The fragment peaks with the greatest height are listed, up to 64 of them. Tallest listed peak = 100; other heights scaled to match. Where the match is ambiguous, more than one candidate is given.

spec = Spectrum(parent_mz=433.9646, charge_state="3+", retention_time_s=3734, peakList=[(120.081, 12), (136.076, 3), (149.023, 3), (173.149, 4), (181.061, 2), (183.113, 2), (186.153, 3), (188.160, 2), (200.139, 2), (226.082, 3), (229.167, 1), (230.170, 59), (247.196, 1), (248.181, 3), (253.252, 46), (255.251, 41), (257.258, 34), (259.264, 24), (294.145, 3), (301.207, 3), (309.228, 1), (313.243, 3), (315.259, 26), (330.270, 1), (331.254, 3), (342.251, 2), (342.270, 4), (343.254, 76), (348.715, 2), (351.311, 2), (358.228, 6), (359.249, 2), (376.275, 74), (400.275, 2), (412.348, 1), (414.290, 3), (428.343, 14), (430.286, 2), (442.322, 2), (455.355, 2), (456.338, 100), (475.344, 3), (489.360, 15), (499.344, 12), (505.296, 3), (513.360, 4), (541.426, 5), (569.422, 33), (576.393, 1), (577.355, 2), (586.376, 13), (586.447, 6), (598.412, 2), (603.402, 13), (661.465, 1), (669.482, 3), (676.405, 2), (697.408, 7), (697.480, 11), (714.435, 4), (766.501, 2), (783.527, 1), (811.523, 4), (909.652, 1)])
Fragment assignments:
| m/z | ion |
|---|---|
| 376.275 | y(1) +K(+229.16) |
| 489.360 | y(2) +L |
| 603.402 | y(3) +N |
| 343.254 | b(1) +(+229.16)-L |
| 456.338 | b(2) +L |
| 569.422 | b(3) +L |
| 697.480 | b(4) +Q |
| 811.523 | b(5) +N |
| 359.249 | y(1)-NH3 |
| 586.376 | y(3)-NH3 |
| 714.435 | y(4)-NH3 |
| 315.259 | a(1) |
| 428.343 | a(2) |
| 541.426 | a(3) |
| 669.482 | a(4) |
| 783.527 | a(5) |
| 230.170 | intact tag |
Plausible peptides: {"(+229.16)-LLLQNLK(+229.16)": 0.98}
Molecular formula: C55[13C]8H112N12[15N]2O14
Calculated mass: 1298.8692 Da
Precursor error: +2.2 ppm
Matched intensity: 62%
Cleavages seen: 6 of 6
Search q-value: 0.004
Neutral mass: 1298.872 Da
Stretches of unproven order: none

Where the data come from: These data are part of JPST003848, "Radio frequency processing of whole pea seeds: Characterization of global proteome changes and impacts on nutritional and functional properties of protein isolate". Material from Lathyrus oleraceus subsp. oleraceus was analysed. The sample: material: seed protein isolate. For digestion, trypsin was used. The instrument was Q Exactive.